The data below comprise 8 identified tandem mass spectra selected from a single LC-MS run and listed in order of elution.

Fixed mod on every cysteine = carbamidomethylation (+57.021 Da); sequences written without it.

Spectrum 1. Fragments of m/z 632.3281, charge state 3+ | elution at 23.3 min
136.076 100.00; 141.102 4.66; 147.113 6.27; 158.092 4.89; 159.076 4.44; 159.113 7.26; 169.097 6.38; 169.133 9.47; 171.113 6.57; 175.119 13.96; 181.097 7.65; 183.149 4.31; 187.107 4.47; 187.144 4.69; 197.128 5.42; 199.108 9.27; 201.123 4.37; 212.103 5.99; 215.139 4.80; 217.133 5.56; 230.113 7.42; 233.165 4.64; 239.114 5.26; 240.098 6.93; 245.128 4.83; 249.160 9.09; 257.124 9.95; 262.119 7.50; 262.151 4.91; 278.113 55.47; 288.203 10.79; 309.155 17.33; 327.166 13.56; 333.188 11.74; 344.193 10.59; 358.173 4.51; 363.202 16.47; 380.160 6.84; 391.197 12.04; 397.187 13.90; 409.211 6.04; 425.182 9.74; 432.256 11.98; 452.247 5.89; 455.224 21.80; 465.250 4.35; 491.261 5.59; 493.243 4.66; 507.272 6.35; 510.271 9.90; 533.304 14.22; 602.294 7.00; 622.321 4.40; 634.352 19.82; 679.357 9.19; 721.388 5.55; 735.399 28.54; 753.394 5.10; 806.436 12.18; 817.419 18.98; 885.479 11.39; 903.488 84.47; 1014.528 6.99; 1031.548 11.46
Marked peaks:
175.119: y1 +R
262.151: y2 +S
333.188: y3 +A
432.256: y4 +V
533.304: y5 +T
634.352: y6 +T
735.399: y7 +T
806.436: y8 +A
903.488: y9 +P
452.247: y9^2
1031.548: y10 +Q
679.357: y13^2 +PTQ
278.113: b3 +GGY
391.197: b4 +I
158.092: y1-NH3
885.479: y9-H2O
1014.528: y10-NH3
507.272: y10-H2O^2
622.321: y12-NH3^2
363.202: a4
141.102: internal PA-CO
159.076: internal AS
169.097: internal PA
171.113: internal VA
181.097: internal PT-H2O
199.108: internal PT
201.123: internal TV
212.103: internal TQ-H2O
217.133: internal FP-CO
230.113: internal TQ
245.128: internal FP
257.124: internal QQ
309.155: internal PTQ-H2O
327.166: internal PTQ
358.173: internal TQQ
455.224: internal PTQQ
136.076: immonium Y
Putative peptide: GGYIFPTQQPATTTVASR (confidence 99%)

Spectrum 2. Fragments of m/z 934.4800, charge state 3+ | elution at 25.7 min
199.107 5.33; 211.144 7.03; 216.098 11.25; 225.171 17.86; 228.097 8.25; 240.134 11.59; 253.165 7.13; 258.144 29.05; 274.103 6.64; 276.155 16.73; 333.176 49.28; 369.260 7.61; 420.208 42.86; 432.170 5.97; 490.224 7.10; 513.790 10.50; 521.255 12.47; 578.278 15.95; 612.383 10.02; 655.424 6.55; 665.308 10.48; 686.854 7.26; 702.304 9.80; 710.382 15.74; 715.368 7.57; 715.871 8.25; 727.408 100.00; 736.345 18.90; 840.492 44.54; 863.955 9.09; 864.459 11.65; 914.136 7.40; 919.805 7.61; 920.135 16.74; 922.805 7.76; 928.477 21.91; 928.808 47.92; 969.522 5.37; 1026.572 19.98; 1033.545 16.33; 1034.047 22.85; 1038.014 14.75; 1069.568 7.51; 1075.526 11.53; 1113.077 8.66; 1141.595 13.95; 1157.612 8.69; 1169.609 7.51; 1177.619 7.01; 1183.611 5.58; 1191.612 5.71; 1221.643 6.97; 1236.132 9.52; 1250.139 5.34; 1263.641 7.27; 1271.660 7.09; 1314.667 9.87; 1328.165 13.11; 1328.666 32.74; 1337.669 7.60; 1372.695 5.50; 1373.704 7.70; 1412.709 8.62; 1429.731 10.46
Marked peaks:
276.155: y2 +EK
333.176: y3 +G
420.208: y4 +S
521.255: y5 +T
578.278: y6 +G
665.308: y7 +S
736.345: y8 +A
1075.526: y11 +PLE
1429.731: y14 +PTR
715.368: y14^2
1038.014: y19^2
369.260: b3 +RLV
612.383: b6 +SGV
727.408: b7 +D
840.492: b8 +I
1026.572: b9 +W
513.790: b9^2
1157.612: b10 +M
1271.660: b11 +N
1372.695: b12 +T
686.854: b12^2
863.955: b15^2 +PTR
1033.545: b18^2 +PLE
1191.612: b22^2
1263.641: b24^2 +SG
1328.165: b25^2 +E
258.144: y2-H2O
1314.667: y13-H2O
1412.709: y14-NH3
253.165: b2-NH3
710.382: b7-NH3
928.477: precursor-H2O^3
928.808: precursor-NH3^3
199.107: internal TP
211.144: internal PL
216.098: internal NT
274.103: internal SGE
432.170: internal WMN
715.871: y14^2 isotope
864.459: b15^2 isotope
1034.047: b18^2 isotope
1328.666: b25^2 isotope
1373.704: b12 isotope
Putative peptide: RLVSGVDIWMNTPTRPLEASGTSGEK (confidence 99%)

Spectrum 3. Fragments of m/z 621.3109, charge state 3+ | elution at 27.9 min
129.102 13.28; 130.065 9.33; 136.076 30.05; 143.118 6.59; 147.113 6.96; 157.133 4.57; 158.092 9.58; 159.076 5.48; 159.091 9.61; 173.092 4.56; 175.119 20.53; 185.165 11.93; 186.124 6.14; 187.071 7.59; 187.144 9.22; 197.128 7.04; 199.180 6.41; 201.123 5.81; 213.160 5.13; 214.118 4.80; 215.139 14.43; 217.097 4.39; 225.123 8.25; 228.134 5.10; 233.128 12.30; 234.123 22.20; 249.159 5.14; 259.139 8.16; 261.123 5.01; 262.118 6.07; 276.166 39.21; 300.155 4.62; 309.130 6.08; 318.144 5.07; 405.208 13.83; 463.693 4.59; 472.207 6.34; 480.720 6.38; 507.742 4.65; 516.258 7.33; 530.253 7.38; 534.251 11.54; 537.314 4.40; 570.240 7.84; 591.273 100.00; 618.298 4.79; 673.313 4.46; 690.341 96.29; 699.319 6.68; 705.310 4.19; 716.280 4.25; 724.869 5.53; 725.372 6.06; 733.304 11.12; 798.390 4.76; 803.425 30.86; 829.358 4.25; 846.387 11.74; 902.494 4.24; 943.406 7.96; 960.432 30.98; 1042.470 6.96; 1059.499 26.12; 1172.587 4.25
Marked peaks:
175.119: y1 +R
276.166: y2 +T
405.208: y3 +E
534.251: y4 +E
591.273: y5 +G
690.341: y6 +V
803.425: y7 +L
902.494: y8 +V
262.118: b2 +NF
570.240: b5 +GNH
733.304: b6 +Y
846.387: b7 +L
960.432: b8 +N
480.720: b8^2
1059.499: b9 +V
530.253: b9^2
1172.587: b10 +L
158.092: y1-NH3
259.139: y2-NH3
673.313: y6-NH3
716.280: b6-NH3
829.358: b7-NH3
943.406: b8-NH3
472.207: b8-NH3^2
1042.470: b9-NH3
234.123: a2
705.310: a6
159.076: internal GE-CO
185.165: internal VL-CO
186.124: internal NV-CO
187.071: internal GE
213.160: internal VL
214.118: internal NV
228.134: internal LN
309.130: internal GNH
136.076: immonium Y
Putative peptide: NFGNHYLNVLVGEETR (confidence 99%)

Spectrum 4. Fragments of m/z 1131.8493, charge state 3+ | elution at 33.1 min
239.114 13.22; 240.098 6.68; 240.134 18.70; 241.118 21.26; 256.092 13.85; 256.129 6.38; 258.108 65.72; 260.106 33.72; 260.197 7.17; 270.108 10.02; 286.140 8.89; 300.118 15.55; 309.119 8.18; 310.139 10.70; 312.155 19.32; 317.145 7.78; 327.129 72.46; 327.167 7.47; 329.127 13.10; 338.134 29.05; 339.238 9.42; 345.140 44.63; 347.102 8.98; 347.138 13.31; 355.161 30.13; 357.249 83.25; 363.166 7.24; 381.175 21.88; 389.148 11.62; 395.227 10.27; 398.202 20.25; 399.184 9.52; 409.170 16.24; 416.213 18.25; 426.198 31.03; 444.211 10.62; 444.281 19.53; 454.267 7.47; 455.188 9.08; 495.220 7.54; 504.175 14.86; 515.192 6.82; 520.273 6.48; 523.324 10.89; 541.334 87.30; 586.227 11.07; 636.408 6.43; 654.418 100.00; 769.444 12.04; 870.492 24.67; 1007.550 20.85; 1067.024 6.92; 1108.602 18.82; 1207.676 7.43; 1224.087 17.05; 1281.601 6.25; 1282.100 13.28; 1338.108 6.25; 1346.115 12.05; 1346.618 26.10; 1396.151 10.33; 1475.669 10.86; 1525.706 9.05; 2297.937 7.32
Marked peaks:
260.197: y2 +LK
357.249: y3 +P
444.281: y4 +S
541.334: y5 +P
654.418: y6 +L
769.444: y7 +D
870.492: y8 +T
1007.550: y9 +H
1108.602: y10 +T
1207.676: y11 +V
1224.087: y21^2
1281.601: y22^2 +D
1346.115: y23^2 +E
1475.669: y25^2 +CV
258.108: b3 +GEA
345.140: b4 +S
444.211: b5 +V
339.238: y3-H2O
523.324: y5-H2O
636.408: y6-H2O
240.098: b3-H2O
327.129: b4-H2O
426.198: b5-H2O
586.227: b6-H2O
317.145: a4
416.213: a5
239.114: internal TH
260.106: internal VC
329.127: internal SVC-H2O
347.138: internal SVC
389.148: internal CVE
395.227: internal LPSP
455.188: internal THTD
504.175: internal CVED
1282.100: y22^2 isotope
1346.618: y23^2 isotope
Putative peptide: GEASVCVEDWESGDRFTCTVTHTDLPSPLK (confidence 99%)

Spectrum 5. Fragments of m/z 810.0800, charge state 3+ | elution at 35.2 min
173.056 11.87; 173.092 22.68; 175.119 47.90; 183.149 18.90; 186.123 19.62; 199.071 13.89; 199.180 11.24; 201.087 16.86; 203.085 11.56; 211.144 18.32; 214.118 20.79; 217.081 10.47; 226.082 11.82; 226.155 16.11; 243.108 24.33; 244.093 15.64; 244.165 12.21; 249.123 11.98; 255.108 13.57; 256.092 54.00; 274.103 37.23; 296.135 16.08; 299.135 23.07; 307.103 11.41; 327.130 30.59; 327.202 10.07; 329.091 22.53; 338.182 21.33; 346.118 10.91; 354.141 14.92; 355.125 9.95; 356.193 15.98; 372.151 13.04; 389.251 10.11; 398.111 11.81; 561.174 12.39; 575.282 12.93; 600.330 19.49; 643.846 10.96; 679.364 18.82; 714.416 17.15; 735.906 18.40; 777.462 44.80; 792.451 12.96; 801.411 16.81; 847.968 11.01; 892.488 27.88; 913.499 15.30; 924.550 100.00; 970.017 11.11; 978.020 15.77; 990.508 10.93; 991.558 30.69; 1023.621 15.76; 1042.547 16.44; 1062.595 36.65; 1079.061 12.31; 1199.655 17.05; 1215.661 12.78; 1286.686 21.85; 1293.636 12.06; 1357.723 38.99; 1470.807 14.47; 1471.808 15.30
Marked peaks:
175.119: y1 +R
389.251: y3 +TI
777.462: y6 +FQL
892.488: y7 +D
991.558: y8 +V
1062.595: y9 +A
1199.655: y10 +H
600.330: y10^2
1286.686: y11 +S
643.846: y11^2
1357.723: y12 +A
679.364: y12^2
1470.807: y13 +I
735.906: y13^2
792.451: y14^2 +L
913.499: y16^2 +NQ
978.020: y17^2 +E
1042.547: y18^2 +E
173.056: b2 +GD
274.103: b3 +T
186.123: y3-H2O^2
847.968: y15-NH3^2
256.092: b3-H2O
327.130: b4-H2O
173.092: internal TA
199.071: internal DT-H2O
201.087: internal AE
217.081: internal DT
226.082: internal EN-H2O
243.108: internal NQ
244.093: internal EN
296.135: internal ASH
354.141: internal ENQ-H2O
356.193: internal NQL
372.151: internal ENQ
1471.808: y13 isotope
Putative peptide: GDTAEENQLIASHAVDFQLTIR (confidence 99%)

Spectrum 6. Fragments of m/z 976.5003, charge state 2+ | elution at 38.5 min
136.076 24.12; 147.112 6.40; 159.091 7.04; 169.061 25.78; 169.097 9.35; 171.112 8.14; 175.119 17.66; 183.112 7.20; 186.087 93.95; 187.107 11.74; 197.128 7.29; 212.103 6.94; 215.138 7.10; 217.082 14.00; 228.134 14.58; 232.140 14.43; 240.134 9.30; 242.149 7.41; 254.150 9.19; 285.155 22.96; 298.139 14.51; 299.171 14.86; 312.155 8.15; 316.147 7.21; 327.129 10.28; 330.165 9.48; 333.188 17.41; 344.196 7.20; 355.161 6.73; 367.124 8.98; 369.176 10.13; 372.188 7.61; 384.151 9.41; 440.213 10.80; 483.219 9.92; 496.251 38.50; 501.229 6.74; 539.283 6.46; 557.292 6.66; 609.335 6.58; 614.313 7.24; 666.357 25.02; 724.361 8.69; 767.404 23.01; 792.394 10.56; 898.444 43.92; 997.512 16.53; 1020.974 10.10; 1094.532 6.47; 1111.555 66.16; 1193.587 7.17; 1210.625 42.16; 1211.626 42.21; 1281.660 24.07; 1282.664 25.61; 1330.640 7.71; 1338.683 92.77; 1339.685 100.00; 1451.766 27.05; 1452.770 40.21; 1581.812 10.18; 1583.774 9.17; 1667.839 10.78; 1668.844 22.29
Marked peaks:
175.119: y1 +R
232.140: y2 +G
333.188: y3 +T
496.251: y4 +Y
609.335: y5 +I
666.357: y6 +G
767.404: y7 +T
898.444: y8 +M
997.512: y9 +V
1111.555: y10 +N
1210.625: y11 +V
1281.660: y12 +A
1338.683: y13 +G
1451.766: y14 +L
1667.839: y16 +SE
186.087: b2 +GQ
285.155: b3 +V
372.188: b4 +S
501.229: b5 +E
614.313: b6 +L
1094.532: y10-NH3
1193.587: y11-NH3
169.061: b2-NH3
355.161: b4-NH3
483.219: b5-H2O
724.361: b8-H2O
169.097: internal VS-H2O
171.112: internal LG
187.107: internal VS
217.082: internal SE
228.134: internal QV
242.149: internal LGA
298.139: internal VSE-H2O
312.155: internal SEL-H2O
316.147: internal VSE
330.165: internal SEL
136.076: immonium Y
1211.626: y11 isotope
1282.664: y12 isotope
1339.685: y13 isotope
1452.770: y14 isotope
Putative peptide: GQVSELGAVNVMTGIYTGR (confidence 99%)

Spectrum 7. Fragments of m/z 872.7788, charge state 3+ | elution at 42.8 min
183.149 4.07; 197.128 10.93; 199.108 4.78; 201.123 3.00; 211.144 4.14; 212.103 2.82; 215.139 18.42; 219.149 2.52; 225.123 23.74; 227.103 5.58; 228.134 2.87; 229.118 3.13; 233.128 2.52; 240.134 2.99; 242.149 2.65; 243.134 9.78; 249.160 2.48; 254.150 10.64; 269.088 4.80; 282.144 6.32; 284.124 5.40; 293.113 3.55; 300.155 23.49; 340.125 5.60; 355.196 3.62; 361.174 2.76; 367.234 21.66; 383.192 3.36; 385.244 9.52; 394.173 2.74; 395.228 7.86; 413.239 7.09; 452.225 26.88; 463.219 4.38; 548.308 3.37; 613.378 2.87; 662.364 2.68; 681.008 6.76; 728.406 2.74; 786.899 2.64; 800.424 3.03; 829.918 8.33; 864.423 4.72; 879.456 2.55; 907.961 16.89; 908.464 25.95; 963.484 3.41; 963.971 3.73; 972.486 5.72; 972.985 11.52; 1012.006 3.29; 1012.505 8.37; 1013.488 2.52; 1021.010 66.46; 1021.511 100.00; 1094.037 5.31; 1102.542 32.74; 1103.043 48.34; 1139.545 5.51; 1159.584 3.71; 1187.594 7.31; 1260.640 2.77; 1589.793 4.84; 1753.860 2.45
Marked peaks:
452.225: y3 +NYR
1139.545: y9
829.918: y13^2
879.456: y14^2 +V
907.961: y15^2 +G
972.486: y16^2 +E
1021.010: y17^2 +P
1102.542: y18^2 +Y
1187.594: y20^2 +GI
243.134: b2 +EL
300.155: b3 +G
413.239: b4 +I
963.484: y16-H2O^2
963.971: y16-NH3^2
1012.006: y17-H2O^2
1012.505: y17-NH3^2
1094.037: y18-NH3^2
225.123: b2-H2O
282.144: b3-H2O
395.228: b4-H2O
215.139: a2
385.244: a4
199.108: internal PE-CO
201.123: internal ID-CO
227.103: internal PE
229.118: internal ID
284.124: internal PEG
383.192: internal PEGV
463.219: internal SFID
908.464: y15^2 isotope
972.985: y16^2 isotope
1021.511: y17^2 isotope
1103.043: y18^2 isotope
Putative peptide: ELGIYPEGVSYLRPQSFIDNYR (confidence 90%)

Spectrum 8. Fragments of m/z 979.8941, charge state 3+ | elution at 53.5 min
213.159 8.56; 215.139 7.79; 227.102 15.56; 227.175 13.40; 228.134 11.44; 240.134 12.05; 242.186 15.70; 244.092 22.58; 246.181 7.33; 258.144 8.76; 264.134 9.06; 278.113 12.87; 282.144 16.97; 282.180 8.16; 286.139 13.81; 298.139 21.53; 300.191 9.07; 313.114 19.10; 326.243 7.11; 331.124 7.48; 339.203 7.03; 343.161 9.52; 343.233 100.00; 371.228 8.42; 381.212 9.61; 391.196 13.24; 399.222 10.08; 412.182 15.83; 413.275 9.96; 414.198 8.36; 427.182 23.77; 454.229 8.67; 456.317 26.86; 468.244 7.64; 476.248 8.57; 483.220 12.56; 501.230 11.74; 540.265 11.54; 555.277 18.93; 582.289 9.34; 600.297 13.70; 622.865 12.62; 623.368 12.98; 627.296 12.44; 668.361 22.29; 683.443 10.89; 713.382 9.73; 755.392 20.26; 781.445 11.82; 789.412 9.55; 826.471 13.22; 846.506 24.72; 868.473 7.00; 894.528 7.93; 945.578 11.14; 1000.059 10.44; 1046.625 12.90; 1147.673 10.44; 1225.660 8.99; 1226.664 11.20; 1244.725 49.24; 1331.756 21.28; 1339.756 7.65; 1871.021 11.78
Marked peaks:
246.181: y2 +VK
343.233: y3 +P
456.317: y4 +L
683.443: y6 +NL
846.506: y7 +Y
945.578: y8 +V
1046.625: y9 +T
1147.673: y10 +T
1244.725: y11 +P
622.865: y11^2
1331.756: y12 +S
1871.021: y17
1000.059: y18^2 +K
286.139: b3 +AVD
414.198: b4 +Q
501.230: b5 +S
600.297: b6 +V
713.382: b7 +L
826.471: b8 +L
483.220: b5-H2O
582.289: b6-H2O
258.144: a3
213.159: internal VL
227.102: internal PE
227.175: internal LL
228.134: internal NL
242.186: internal LK
244.092: internal DQ
278.113: internal YN
282.180: internal SVL-H2O
298.139: internal PEA
300.191: internal SVL
313.114: internal DQS-H2O
326.243: internal VLL
331.124: internal DQS
343.161: internal VDQ
391.196: internal YNL
399.222: internal LSPT
413.275: internal SVLL
427.182: internal PEAE
540.265: internal PEAEL
627.296: internal PEAELS
623.368: y11^2 isotope
Putative peptide: AVDQSVLLLKPEAELSPTTVYNLLPVK (confidence 99%)

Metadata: Proteolysis: trypsin. Instrument used: Q Exactive. Fragmentation used: HCD.